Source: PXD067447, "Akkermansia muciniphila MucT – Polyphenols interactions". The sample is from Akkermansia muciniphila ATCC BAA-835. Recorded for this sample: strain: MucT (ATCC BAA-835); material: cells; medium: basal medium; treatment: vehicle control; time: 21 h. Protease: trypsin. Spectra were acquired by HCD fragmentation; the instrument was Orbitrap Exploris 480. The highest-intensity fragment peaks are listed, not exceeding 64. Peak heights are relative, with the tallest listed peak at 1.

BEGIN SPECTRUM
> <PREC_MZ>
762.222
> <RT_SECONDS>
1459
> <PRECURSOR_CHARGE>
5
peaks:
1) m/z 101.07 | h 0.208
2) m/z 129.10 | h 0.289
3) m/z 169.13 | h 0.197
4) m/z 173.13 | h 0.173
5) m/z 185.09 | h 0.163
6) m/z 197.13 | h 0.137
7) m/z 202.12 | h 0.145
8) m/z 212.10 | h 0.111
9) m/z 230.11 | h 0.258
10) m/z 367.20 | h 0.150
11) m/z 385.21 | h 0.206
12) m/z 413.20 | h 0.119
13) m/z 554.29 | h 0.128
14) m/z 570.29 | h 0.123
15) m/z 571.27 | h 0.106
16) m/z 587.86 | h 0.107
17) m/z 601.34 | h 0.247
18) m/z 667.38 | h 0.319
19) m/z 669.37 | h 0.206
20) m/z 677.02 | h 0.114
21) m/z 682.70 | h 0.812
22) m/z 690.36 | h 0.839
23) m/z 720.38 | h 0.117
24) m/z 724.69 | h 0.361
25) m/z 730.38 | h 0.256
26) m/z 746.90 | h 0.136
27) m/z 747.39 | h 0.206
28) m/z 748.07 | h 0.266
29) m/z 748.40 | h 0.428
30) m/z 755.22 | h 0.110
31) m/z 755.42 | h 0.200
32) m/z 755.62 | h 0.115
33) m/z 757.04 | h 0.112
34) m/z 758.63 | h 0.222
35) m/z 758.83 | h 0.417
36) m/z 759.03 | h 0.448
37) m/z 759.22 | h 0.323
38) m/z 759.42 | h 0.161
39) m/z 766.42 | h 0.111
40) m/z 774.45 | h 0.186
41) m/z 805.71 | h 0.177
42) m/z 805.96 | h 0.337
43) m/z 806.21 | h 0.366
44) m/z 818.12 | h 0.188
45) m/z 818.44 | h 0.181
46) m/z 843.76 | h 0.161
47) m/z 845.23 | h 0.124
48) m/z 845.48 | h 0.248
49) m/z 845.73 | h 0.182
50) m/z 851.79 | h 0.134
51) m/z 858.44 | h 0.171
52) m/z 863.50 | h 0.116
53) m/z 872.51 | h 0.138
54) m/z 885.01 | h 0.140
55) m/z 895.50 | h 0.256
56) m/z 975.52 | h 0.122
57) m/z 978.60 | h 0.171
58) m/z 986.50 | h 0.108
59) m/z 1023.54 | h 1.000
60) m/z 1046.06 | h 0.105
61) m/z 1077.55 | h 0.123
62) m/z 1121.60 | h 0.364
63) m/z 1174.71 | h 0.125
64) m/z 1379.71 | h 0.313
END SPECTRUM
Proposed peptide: QTSIGTPVTIQKTPLPVPEAQKIPPAQQQESGGRKP
Match confidence: 90%
Modifications: none
From protein: ErfK/YbiS/YcfS/YnhG family protein (Amuc_0820, B2UQB8)
Residues: 208-243
Organism: Akkermansia muciniphila
Measured neutral mass: 3806.074 Da
Order not fixed by the main ion series: Q1-T2, S3-K12, P14-L15, P16-V17, P18-K22, P24-Q27, S31-P36
Interpreted peaks: a1 at 101.07, int(PV-28) at 169.13, int(PV) at 197.13, a2 at 202.12, b2-18 at 212.10, b2 at 230.11, b4-17 at 413.20, int(PEAQK) at 554.29, b6-18 at 570.29, b6-17 at 571.27, y6 at 601.34, int(PEAQKI) at 667.38, b13-18^2 at 669.37, y19^3 at 682.70, y13^2 at 690.36, y7 at 730.38, y14^2 at 746.90, y21^3 at 748.07, b15-18^2 at 774.45, y23^3 at 818.12, y24^3 at 851.79, y8 at 858.44, b17-18^2 at 872.51, y9 at 986.50, y19^2 at 1023.54, y21^2 at 1121.60, y13 at 1379.71